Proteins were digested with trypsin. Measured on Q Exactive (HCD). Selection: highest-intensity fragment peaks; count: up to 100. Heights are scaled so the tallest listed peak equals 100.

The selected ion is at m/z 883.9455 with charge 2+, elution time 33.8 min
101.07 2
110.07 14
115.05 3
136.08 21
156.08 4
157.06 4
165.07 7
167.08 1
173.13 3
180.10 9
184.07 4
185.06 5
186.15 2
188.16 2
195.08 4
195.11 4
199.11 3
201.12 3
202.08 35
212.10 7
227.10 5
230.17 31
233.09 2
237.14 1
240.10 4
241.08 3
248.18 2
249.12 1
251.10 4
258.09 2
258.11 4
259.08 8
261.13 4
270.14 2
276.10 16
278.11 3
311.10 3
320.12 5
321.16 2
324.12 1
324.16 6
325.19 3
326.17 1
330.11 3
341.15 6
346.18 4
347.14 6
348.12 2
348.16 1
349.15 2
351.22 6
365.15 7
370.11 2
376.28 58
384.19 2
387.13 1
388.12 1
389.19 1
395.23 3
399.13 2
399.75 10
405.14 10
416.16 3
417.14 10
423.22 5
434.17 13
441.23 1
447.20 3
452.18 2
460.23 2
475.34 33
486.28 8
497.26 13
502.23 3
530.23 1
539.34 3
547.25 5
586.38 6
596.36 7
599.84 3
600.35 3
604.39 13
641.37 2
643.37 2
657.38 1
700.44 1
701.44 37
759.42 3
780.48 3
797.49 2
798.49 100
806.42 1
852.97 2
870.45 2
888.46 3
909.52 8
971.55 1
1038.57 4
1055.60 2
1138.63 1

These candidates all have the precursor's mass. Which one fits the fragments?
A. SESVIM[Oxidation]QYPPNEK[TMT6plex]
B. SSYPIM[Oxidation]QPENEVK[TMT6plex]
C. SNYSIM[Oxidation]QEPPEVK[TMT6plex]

C fits best.

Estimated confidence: firm, 99%
Matched peaks:
imm. Q: 101.07
imm. Y: 136.08
internal SI-CO: 173.13
b2-H2O: 184.07
b2-NH3: 185.06
internal PP: 195.11
internal EP-CO: 199.11
internal SI: 201.12
b2: 202.08
internal EP: 227.10
whole tag: 230.17
internal YS-H2O: 233.09
internal QE-H2O: 240.10
internal YS: 251.10
internal QE: 258.11
internal IM[Oxidation]: 261.13
internal M[Oxidation]Q: 276.10
internal NY: 278.11
internal EPP: 324.16
internal PEV: 326.17
b3-H2O: 347.14
b3-NH3: 348.12
internal SIM[Oxidation]: 348.16
b3: 365.15
y1: 376.28
internal M[Oxidation]QE-H2O: 387.13
internal IM[Oxidation]Q: 389.19
internal M[Oxidation]QE: 405.14
internal PPEV: 423.22
b4-H2O: 434.17
b4: 452.18
y2: 475.34
b5-H2O: 547.25
y3-H2O: 586.38
y3: 604.39
y4: 701.44
y5-H2O: 780.48
y5: 798.49
y6-H2O: 909.52
y7-NH3: 1038.57
y7: 1055.60
y8-CH4SO: 1138.63